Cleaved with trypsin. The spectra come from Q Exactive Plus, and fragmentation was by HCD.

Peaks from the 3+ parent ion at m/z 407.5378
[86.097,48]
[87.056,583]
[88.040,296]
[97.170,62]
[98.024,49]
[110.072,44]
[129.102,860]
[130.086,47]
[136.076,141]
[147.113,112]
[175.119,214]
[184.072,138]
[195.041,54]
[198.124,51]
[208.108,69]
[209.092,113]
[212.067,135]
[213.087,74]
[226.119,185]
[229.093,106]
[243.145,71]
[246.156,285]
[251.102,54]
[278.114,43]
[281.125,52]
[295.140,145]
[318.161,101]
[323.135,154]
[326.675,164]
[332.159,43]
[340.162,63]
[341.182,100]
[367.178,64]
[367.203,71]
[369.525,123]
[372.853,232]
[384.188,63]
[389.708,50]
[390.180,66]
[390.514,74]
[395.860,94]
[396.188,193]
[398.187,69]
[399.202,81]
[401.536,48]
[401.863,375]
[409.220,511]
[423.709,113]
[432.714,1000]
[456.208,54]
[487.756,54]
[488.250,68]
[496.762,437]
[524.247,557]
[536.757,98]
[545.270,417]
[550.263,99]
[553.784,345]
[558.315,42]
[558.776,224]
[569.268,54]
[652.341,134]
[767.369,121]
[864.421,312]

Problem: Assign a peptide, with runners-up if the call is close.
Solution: {"NNKPDKDYAR": "99%"}

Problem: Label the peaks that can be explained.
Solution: 175.12 y(1) | 246.16 y(2) | 409.22 y(3) | 524.25 y(4) | 652.34 y(5) | 326.68 y(5)^2 | 767.37 y(6) | 384.19 y(6)^2 | 864.42 y(7) | 432.71 y(7)^2 | 496.76 y(8)^2 | 553.78 y(9)^2 | 369.53 y(9)^3 | 229.09 b(2) | 569.27 b(5) | 318.16 y(5)-NH3^2 | 423.71 y(7)-H2O^2 | 487.76 y(8)-H2O^2 | 488.25 y(8)-NH3^2 | 545.27 y(9)-NH3^2 | 212.07 b(2)-NH3 | 340.16 b(3)-NH3 | 398.19 b(7)-NH3^2 | 87.06 a(1) | 401.54 parent-H2O^3 | 401.86 parent-NH3^3 | 213.09 int PD | 243.15 int NK | 341.18 int KPD | 456.21 int PDKD | 88.04 immonium D | 136.08 immonium Y